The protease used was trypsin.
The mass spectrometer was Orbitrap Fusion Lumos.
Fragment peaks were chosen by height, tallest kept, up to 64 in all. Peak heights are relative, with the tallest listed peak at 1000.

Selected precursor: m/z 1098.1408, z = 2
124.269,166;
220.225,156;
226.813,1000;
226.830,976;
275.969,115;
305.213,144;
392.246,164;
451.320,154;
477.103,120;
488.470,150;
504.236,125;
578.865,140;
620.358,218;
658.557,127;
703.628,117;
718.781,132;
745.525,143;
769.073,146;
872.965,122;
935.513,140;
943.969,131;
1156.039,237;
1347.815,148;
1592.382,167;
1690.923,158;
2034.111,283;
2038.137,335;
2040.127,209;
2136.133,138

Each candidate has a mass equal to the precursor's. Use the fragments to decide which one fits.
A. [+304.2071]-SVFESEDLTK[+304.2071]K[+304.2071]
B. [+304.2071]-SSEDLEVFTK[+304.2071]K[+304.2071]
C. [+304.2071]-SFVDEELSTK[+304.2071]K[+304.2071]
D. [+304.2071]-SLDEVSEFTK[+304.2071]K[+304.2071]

Candidate D.

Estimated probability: 99%
What each peak is: 451.320 [y1], 1347.815 [y6], 392.246 [b1], 620.358 [b3], 305.213 [cleaved tag]